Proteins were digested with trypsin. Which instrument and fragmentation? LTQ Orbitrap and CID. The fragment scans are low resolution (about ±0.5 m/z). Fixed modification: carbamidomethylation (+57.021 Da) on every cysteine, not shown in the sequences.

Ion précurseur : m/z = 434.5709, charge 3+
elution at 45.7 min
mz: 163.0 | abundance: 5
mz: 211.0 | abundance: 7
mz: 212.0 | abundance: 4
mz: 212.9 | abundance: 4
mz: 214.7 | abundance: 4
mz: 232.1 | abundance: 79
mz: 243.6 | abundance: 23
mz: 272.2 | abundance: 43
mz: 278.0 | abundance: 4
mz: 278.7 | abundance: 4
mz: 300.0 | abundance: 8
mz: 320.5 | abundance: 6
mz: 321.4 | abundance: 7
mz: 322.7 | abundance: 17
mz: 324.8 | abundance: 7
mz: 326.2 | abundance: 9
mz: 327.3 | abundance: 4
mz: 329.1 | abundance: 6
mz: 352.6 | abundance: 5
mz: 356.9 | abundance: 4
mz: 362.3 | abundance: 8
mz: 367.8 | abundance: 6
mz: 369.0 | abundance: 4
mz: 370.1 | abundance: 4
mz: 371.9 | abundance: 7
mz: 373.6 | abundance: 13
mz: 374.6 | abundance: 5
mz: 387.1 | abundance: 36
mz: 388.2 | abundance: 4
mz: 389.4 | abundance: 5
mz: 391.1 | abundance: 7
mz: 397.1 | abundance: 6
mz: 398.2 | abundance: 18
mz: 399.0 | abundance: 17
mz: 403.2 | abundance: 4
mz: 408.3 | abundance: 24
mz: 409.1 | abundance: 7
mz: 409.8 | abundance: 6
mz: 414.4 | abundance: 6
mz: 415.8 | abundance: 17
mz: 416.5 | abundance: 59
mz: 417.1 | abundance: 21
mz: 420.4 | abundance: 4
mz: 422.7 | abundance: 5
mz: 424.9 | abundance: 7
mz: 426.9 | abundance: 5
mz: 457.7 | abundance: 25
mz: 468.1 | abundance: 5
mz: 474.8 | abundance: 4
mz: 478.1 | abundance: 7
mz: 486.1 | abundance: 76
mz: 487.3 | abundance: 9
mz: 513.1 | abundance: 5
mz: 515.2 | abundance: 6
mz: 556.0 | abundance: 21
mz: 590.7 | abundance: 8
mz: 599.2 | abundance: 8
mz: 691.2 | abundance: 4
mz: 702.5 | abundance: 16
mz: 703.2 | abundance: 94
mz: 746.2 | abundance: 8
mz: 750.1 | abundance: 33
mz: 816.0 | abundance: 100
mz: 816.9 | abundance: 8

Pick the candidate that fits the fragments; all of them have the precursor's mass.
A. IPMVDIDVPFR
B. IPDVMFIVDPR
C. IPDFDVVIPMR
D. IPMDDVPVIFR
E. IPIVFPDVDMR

B

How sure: 99%
Matched peaks:
- b2, 211.0
- y4(2+), 243.6
- y2, 272.2
- b3, 326.2
- y6(2+), 373.6
- y3, 387.1
- y3 iso1, 388.2
- y4-18, 468.1
- y4, 486.1
- y4 iso1, 487.3
- b5, 556.0
- y5, 599.2
- b6, 703.2
- y6, 746.2